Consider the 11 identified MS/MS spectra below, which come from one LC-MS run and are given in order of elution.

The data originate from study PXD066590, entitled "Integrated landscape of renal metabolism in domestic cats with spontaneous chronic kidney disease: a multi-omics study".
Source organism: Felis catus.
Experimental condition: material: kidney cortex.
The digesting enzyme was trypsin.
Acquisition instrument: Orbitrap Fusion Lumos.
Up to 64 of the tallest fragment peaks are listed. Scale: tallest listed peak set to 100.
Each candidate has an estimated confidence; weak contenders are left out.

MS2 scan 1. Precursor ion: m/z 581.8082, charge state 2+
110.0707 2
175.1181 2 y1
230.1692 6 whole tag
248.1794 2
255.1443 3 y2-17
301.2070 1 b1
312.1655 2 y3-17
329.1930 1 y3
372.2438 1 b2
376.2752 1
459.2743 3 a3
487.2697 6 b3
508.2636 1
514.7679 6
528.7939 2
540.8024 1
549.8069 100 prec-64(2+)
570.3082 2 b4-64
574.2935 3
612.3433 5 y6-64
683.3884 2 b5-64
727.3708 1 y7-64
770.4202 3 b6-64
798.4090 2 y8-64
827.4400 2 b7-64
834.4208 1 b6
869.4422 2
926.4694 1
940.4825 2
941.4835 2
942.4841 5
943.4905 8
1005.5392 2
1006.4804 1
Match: (+229.16)-AADM(+15.99)LSGPR
Assignment confidence: strong, 90%
Runners-up: none found
Monoisotopic mass: 1161.6015 Da
Intensity explained: 77%

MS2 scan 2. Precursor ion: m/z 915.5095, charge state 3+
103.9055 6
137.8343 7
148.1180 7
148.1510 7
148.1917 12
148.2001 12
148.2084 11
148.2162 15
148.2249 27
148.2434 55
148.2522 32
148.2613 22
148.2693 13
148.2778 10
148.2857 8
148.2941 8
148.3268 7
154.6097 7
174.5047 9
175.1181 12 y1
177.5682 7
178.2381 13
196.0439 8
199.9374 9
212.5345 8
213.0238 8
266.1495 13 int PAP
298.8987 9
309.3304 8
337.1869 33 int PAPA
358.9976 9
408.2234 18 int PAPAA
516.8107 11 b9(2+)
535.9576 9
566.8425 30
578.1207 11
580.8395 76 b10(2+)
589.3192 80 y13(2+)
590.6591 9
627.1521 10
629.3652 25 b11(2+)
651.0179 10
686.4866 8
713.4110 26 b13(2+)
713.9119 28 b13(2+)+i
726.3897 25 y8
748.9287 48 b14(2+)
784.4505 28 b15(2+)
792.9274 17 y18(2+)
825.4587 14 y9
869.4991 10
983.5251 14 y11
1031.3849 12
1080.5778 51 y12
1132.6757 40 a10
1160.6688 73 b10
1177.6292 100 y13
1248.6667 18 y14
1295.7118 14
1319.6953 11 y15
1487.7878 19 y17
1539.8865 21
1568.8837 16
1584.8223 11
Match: (+229.16)-AAPRPAPAAQPPAAAPPSAVGSPAAAPR
Assignment confidence: strong, 90%
Runners-up: none found
Monoisotopic mass: 2743.5085 Da
Intensity explained: 60%

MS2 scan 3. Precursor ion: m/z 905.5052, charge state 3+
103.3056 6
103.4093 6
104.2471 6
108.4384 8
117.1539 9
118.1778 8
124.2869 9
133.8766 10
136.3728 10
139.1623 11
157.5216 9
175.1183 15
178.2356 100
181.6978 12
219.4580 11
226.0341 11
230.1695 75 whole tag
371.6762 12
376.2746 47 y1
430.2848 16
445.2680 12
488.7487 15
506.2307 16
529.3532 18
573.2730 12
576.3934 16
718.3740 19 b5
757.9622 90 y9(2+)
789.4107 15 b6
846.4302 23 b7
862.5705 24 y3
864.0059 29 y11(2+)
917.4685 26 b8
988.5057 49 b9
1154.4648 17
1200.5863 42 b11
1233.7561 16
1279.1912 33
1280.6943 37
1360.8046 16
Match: (+229.16)-LC(+57.02)ASGAGAAPDPAIEEIK(+229.16)EK(+229.16)
Assignment confidence: strong, 90%
Runners-up: none found
Monoisotopic mass: 2713.4929 Da
Intensity explained: 48%

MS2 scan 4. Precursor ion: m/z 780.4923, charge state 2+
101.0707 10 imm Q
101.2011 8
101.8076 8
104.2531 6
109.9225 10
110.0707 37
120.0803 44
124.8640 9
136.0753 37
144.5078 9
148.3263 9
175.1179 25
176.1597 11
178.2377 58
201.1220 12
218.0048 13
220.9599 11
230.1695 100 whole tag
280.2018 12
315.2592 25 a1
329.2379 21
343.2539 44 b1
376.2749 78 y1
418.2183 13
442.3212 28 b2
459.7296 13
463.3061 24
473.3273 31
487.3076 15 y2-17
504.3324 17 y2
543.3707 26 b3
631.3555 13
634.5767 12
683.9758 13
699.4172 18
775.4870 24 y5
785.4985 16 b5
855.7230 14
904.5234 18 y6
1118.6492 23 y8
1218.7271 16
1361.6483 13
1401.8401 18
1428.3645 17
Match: (+229.16)-LVTLETGIQK(+229.16)
Assignment confidence: very strong, 99%
Runners-up: none found
Monoisotopic mass: 1558.9700 Da
Intensity explained: 43%

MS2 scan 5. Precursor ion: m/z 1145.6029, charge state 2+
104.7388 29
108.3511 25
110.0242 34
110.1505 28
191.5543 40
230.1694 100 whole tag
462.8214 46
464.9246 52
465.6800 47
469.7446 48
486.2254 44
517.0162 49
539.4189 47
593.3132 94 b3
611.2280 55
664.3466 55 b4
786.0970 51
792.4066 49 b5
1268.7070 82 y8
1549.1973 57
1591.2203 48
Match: (+229.16)-AYEAQTEPVLEYYQK(+229.16)
Assignment confidence: strong, 90%
Runners-up: none found
Monoisotopic mass: 2289.1935 Da
Intensity explained: 35%

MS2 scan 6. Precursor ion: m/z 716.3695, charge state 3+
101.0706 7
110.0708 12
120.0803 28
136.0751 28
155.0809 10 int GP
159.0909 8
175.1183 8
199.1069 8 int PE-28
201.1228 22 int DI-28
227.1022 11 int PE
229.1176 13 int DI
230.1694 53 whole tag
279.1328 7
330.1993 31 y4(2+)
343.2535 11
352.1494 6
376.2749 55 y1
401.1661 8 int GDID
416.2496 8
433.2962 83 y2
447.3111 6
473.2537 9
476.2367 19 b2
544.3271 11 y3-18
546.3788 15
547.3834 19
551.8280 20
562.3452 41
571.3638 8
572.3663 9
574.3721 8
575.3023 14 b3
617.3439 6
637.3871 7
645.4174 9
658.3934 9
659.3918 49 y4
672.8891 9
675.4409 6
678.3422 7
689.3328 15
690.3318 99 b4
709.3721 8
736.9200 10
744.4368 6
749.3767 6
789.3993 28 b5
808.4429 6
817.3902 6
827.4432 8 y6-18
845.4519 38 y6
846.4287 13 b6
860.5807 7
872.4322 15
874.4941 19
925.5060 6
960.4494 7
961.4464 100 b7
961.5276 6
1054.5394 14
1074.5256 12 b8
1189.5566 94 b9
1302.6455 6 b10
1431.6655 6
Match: (+229.16)-MDVDVGDIDIEGPEGK(+229.16)
Assignment confidence: very strong, 99%
Runners-up: none found
Monoisotopic mass: 2146.0869 Da
Intensity explained: 64%

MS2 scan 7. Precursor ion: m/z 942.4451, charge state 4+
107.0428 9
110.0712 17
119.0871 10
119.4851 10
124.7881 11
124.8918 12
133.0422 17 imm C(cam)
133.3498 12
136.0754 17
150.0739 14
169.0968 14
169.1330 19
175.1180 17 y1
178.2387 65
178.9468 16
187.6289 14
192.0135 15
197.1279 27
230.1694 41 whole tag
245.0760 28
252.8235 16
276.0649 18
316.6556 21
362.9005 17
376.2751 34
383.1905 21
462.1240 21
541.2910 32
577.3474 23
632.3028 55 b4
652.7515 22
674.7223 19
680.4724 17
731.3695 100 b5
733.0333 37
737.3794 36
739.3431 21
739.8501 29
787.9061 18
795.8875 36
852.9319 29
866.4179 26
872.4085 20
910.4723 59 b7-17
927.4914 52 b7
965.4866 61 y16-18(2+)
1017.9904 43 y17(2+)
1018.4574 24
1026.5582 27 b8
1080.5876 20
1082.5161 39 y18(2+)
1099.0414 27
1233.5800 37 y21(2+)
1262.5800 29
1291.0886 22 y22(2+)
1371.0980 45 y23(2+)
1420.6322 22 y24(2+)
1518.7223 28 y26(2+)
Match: (+229.16)-GGQC(+57.02)VPVVC(+57.02)DSSQESEVQSLFEQVDREQQGR
Assignment confidence: strong, 90%
Runners-up: none found
Monoisotopic mass: 3765.7526 Da
Intensity explained: 42%

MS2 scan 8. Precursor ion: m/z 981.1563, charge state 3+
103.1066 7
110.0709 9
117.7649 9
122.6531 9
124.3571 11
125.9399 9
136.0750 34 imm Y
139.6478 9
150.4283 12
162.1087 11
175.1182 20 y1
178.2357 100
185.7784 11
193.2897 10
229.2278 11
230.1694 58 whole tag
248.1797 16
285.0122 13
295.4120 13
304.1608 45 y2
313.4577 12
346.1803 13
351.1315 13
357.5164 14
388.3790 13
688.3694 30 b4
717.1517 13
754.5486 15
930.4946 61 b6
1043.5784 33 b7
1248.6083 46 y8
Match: (+229.16)-TDIELEIYGMEGIPEK(+229.16)DMDER
Assignment confidence: strong, 90%
Runners-up: none found
Monoisotopic mass: 2940.4502 Da
Intensity explained: 48%

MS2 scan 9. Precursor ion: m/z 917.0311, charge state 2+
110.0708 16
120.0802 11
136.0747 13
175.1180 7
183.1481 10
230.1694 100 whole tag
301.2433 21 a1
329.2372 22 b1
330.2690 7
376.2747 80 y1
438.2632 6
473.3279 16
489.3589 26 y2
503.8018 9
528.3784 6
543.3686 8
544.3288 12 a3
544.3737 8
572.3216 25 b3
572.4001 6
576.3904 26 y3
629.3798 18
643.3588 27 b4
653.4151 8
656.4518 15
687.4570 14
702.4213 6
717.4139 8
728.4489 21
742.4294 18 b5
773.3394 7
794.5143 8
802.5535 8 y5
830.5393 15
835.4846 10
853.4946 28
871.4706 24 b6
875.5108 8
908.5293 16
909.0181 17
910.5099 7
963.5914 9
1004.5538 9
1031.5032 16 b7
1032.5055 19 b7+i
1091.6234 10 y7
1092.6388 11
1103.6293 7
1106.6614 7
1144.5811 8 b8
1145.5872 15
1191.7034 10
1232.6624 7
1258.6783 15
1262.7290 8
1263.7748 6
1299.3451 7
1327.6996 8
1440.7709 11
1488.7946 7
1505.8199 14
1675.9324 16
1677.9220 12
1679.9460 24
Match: (+229.16)-VNEAVEC(+57.02)LLSLK(+229.16)
Assignment confidence: very strong, 99%
Runners-up: none found
Monoisotopic mass: 1832.0483 Da
Intensity explained: 45%

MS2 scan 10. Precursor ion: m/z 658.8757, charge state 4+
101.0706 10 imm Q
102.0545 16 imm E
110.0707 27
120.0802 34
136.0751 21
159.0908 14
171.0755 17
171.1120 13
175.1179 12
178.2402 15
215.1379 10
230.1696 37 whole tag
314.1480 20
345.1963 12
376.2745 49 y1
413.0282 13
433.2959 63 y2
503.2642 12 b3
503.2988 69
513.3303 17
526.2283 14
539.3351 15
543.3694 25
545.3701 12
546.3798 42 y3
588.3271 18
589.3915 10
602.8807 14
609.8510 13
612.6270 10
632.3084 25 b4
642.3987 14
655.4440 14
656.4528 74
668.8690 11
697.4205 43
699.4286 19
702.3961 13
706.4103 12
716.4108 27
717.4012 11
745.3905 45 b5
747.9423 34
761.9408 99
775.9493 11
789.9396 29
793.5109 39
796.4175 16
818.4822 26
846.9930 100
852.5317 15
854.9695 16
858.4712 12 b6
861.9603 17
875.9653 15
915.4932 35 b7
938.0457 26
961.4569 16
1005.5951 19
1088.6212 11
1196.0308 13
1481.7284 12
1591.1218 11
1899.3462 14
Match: (+229.16)-GTDELLGVTDQVTIINSTLGK(+229.16)
Assignment confidence: strong, 90%
Runners-up: none found
Monoisotopic mass: 2631.4737 Da
Intensity explained: 22%

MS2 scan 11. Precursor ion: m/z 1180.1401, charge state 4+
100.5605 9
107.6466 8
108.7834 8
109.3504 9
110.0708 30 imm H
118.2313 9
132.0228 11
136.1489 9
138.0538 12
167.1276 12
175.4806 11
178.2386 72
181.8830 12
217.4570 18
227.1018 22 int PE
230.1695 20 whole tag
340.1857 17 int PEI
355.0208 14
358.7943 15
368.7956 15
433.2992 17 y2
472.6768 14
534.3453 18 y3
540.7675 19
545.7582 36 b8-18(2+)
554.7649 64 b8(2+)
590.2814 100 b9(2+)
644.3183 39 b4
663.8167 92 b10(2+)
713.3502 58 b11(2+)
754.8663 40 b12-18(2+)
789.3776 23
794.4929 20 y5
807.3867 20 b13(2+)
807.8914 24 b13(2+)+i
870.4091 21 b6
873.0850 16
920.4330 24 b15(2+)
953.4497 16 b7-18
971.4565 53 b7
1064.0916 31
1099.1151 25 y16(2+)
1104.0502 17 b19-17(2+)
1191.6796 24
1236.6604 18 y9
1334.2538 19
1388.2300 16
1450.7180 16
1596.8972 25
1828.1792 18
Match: (+229.16)-NDANPETHAFVTSPEIVTALAIAGTLK(+229.16)FNPETDFLTGK(+229.16)
Assignment confidence: strong, 90%
Runners-up: none found
Monoisotopic mass: 4716.5259 Da
Intensity explained: 63%